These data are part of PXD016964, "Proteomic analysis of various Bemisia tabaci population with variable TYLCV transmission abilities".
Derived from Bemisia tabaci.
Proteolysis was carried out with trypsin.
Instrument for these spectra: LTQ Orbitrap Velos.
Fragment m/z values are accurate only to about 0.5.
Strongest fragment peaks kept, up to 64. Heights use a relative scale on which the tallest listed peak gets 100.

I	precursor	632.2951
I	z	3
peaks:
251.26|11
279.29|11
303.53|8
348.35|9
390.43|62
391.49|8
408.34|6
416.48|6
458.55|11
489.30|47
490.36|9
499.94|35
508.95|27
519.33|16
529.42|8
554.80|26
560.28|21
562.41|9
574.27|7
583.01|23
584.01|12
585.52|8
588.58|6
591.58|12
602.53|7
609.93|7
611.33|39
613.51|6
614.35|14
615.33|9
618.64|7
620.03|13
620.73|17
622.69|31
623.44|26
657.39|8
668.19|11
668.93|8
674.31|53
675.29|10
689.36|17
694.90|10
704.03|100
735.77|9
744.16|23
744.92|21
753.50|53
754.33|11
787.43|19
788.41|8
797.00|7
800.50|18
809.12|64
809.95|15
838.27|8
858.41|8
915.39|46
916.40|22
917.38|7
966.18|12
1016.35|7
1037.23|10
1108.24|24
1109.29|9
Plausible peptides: {"DYEDDSLQAAINAVSQR": "near certain"}
Mods: none; Share of listed intensity explained: 43%; Backbone bonds with an ion: 9 of 16; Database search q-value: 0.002; From protein: Uncharacterized protein (BEMITA_LOCUS10623, A0A9P0AI44); Organism: Bemisia tabaci
Fragment assignments:
m/z 489.30: y(4)
m/z 560.28: y(5) +A
m/z 674.31: y(6) +N
m/z 787.43: y(7) +I
m/z 858.41: y(8) +A
m/z 529.42: y(10)^2 +QA
m/z 809.12: y(15)^2
m/z 838.27: b(7)
m/z 519.33: b(9)^2 +QA
m/z 554.80: b(10)^2 +A
m/z 611.33: b(11)^2 +I
m/z 668.19: b(12)^2 +N
m/z 704.03: b(13)^2 +A
m/z 753.50: b(14)^2 +V
m/z 797.00: b(15)^2 +S
m/z 694.90: b(13)-H2O^2
m/z 490.36: y(4) iso1
m/z 675.29: y(6) iso1
m/z 788.41: y(7) iso1